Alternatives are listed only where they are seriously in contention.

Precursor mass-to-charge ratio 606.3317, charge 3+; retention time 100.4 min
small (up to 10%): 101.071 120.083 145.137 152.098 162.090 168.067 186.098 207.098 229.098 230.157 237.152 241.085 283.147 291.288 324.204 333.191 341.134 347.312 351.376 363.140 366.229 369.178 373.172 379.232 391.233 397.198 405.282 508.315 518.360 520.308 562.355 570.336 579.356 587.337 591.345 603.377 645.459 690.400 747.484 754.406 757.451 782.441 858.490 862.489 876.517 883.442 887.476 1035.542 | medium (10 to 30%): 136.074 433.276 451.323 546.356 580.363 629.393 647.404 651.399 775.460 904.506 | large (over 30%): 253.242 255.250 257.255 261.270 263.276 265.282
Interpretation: [TMTpro]-QLTQEMMAEK[TMTpro] (99%)
Modifications: a TMTpro tag on the N-terminus and a TMTpro tag on K10
Chemical formula: C65[13C]14H135N15[15N]4O24S2
Calculated monoisotopic mass: 1815.9720 Da
Mass error: +0.7 ppm
Backbone bonds with an ion: 9 of 9
Labelled peaks: 101.071 Q immonium, 405.282 a1, 433.276 b1, 451.323 y1, 518.360 a2, 546.356 b2, 562.355 y2-H2O, 580.363 y2, 629.393 b3-H2O, 647.404 b3, 651.399 y3, 757.451 b4-H2O, 775.460 b4, 782.441 y4, 887.476 b5-NH3, 904.506 b5, 1035.542 b6

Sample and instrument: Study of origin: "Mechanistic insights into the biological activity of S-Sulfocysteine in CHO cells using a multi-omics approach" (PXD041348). The analysed material came from Cricetulus griseus. Experimental condition: run type: fraction series; strain: CHO-K1 GS; material: cells; extract: tryptic peptides, high pH reversed-phase fraction; fraction: fraction 2. Digestion was done with trypsin. Spectrometer: timsTOF Pro.